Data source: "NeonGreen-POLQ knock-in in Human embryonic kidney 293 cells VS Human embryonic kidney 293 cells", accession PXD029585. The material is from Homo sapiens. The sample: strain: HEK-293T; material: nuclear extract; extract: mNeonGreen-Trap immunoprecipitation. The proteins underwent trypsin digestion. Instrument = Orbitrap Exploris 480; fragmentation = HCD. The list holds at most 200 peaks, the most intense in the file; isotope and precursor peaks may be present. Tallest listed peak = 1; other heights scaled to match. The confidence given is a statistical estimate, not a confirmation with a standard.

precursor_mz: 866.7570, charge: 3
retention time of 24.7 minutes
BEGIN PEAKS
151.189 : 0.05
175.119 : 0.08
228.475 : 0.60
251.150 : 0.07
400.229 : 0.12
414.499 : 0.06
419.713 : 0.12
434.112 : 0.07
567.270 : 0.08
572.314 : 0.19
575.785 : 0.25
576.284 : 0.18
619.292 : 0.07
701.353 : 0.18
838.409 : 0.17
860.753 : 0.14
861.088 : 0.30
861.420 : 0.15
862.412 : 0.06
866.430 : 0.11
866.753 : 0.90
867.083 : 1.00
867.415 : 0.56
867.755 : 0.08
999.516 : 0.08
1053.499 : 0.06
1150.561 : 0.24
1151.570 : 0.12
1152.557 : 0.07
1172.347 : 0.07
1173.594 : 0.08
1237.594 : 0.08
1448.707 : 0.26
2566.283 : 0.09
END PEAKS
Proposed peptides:
- ALRVQQSSESSTSSPSQHEATPGAR (high)
PTMs: none
Elemental formula: C104H172N36O42
Intensity explained: 81%
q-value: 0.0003
Observed mass: 2597.249 Da
Order not fixed by the main ion series: A1-E9, T12-S13, S16-Q17, A20-T21, P22-A24
Annotation: y1 (175.12), y4 (400.23), y8(2+) (419.71), y11-NH3(2+) (567.27), y6 (572.31), y11(2+) (575.79), y11(2+) M+1 (576.28), y12(2+) (619.29), y7 (701.35), y8 (838.41), parent-H2O(3+) (860.75), parent-NH3(3+) (861.09), parent-NH3(3+) M+1 (861.42), parent(3+) (866.75), parent(3+) M+1 (867.08), parent(3+) M+2 (867.42), parent(3+) M+3 (867.76), b9 (999.52), y10 (1053.50), y11 (1150.56), y11 M+1 (1151.57), b11 (1173.59), y12 (1237.59), b14 (1448.71)